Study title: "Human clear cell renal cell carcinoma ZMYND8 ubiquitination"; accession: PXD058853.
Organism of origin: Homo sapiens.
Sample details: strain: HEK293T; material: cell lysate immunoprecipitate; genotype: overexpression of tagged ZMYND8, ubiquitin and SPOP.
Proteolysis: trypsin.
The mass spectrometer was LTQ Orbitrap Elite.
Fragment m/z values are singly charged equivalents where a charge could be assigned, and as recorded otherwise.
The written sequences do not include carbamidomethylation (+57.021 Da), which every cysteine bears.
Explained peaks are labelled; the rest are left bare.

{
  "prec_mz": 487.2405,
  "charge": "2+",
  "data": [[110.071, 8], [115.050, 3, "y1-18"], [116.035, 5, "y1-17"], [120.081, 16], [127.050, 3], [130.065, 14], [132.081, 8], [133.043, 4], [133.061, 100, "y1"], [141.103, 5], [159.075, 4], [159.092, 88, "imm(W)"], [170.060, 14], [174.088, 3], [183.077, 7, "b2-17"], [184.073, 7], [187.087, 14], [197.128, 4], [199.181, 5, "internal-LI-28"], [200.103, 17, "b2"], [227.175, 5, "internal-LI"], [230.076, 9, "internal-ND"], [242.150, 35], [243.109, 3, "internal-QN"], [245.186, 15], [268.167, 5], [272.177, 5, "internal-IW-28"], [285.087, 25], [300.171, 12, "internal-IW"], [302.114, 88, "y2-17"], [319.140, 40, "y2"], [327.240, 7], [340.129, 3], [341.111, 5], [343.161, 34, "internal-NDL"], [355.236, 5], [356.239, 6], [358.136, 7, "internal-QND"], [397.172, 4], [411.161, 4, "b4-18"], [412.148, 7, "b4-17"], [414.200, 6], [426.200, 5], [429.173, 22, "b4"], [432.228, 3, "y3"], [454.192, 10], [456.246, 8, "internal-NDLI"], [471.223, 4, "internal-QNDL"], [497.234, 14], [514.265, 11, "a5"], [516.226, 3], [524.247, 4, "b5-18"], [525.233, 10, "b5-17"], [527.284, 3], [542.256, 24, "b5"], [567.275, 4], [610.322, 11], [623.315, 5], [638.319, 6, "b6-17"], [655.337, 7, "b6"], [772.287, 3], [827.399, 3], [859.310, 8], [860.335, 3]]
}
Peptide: AQNDLIWN (confidence 98%)
Chemical formula: C43H64N12O14; Error: -0.0 ppm; Explained intensity: 65%; Bonds covered: 5 of 7; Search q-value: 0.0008; Protein's organism: Homo sapiens; Peptide ends: one end was not made by the enzyme